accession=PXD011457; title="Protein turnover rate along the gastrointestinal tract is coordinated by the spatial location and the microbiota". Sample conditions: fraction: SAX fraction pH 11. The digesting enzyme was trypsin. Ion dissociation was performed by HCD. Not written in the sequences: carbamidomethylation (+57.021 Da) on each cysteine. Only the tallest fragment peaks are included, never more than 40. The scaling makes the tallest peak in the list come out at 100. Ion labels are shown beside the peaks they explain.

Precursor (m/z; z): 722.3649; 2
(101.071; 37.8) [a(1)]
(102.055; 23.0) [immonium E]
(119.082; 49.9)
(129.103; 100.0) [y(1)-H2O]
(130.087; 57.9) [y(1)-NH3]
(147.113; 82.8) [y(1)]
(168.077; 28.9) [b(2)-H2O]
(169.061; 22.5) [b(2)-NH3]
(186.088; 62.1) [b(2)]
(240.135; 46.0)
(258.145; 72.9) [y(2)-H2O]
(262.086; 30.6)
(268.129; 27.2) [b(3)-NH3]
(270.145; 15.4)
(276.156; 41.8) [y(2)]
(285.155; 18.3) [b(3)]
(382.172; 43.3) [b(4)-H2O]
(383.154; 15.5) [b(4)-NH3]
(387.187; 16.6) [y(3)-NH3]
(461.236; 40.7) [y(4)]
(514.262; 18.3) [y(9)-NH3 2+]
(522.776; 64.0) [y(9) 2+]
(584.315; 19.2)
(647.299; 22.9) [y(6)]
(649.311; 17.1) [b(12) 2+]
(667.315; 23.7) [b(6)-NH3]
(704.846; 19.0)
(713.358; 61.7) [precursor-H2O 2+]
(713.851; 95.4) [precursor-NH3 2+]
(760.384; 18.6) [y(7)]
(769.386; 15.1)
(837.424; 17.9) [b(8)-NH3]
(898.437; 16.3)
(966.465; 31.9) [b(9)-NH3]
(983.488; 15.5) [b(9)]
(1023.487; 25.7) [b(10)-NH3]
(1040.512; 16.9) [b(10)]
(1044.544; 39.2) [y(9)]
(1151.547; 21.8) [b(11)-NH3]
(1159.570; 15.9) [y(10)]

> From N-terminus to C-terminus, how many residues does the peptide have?
The peptide has 13 residues.

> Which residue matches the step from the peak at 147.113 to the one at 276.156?
Observed difference: 129.043. Matching residue: glutamate (E). Residue mass: 129.043.

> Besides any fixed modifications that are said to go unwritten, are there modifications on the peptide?
None to report.

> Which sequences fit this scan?
QGVDQRLGEGQEK (confidence 0.99)

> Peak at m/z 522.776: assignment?
Peak m/z 522.776 -> y(9) 2+: the last 9 residues (QRLGEGQEK), charge 2+.

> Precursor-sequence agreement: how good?
The calculated m/z is 722.3630, so the error is +2.7 ppm.

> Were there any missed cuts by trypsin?
missed=1; after R6.